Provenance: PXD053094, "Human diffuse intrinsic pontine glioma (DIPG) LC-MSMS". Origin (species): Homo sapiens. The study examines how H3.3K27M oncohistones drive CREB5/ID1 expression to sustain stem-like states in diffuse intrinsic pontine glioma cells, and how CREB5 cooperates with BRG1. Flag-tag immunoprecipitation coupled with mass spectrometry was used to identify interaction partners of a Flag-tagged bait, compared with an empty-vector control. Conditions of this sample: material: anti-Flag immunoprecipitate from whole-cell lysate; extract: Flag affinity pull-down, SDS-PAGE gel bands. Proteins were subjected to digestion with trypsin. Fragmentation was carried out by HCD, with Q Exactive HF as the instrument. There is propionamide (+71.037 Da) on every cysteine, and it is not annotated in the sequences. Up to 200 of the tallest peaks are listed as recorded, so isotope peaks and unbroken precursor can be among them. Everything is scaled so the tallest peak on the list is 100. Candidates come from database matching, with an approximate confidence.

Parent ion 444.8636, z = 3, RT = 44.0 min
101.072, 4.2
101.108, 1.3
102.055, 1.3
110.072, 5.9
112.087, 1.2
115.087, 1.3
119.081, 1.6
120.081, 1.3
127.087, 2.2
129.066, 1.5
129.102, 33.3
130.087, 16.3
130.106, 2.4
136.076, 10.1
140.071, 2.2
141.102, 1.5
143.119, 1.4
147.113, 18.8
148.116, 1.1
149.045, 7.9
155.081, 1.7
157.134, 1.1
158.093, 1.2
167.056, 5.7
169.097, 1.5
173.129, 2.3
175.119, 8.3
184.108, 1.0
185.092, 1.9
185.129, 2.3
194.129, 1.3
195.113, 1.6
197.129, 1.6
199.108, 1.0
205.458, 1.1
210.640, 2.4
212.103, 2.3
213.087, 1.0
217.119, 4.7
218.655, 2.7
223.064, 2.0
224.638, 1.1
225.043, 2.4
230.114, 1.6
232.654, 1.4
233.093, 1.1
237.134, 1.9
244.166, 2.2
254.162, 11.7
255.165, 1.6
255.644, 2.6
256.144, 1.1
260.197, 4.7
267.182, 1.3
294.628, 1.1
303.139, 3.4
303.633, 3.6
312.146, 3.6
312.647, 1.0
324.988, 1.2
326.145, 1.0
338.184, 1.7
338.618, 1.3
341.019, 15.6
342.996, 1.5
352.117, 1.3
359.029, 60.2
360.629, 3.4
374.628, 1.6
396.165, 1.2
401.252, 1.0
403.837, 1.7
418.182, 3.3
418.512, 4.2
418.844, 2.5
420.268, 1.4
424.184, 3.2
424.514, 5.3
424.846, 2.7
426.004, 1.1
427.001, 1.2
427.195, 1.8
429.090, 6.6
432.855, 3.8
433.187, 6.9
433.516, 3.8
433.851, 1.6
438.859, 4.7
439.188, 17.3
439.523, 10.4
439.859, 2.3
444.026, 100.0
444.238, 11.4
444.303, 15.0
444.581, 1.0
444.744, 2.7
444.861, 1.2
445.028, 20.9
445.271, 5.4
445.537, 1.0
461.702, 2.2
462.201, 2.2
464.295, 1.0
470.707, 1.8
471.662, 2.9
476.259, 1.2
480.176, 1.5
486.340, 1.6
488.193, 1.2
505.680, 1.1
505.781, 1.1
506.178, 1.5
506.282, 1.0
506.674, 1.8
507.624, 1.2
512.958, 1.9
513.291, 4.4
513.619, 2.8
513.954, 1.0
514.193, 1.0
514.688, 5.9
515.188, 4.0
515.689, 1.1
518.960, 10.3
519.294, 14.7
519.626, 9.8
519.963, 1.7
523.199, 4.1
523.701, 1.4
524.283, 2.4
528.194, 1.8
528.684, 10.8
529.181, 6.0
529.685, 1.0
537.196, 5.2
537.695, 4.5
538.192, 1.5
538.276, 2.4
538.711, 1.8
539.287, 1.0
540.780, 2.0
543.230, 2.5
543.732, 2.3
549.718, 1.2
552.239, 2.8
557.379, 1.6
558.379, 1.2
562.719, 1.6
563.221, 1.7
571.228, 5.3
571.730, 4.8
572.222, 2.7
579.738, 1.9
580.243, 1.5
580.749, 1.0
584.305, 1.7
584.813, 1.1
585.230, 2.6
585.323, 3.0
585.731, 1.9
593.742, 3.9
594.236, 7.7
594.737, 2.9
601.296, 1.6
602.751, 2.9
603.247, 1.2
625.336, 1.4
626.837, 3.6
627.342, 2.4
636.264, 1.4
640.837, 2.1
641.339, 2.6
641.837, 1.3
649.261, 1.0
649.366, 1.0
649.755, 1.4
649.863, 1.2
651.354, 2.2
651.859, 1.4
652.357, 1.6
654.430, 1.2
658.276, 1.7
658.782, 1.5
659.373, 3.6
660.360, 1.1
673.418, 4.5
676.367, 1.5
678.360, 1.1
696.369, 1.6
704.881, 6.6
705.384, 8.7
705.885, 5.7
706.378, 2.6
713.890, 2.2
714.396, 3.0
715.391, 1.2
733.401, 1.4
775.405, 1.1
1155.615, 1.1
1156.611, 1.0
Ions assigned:
147.11 y1+ +K
260.20 y2+ +L
427.20 y7++
470.71 y8++ +S
552.24 y9++ +Y
230.11 b2+ +QT
129.10 y1-H2O+
130.09 y1-NH3+
418.18 y7-H2O++
461.70 y8-H2O++
543.23 y9-H2O++
212.10 b2-H2O+
213.09 b2-NH3+
462.20 b4-H2O+
101.07 a1+
438.86 prec-H2O+++
439.19 prec-NH3+++
444.86 prec+++
326.15 PNN internal
101.11 immonium K
136.08 immonium Y
130.11 y1-H2O+ 13C
148.12 y1+ 13C
439.52 prec-NH3+++ 13C
439.86 prec-NH3+++ 13C2
543.73 y9-H2O++ 13C
ID: QTYSTEPNNLK + a calcium ion in place of two protons (+37.947 Da) (site open)
Confidence: 90%
Species: Homo sapiens; Neutral mass: 1331.569 Da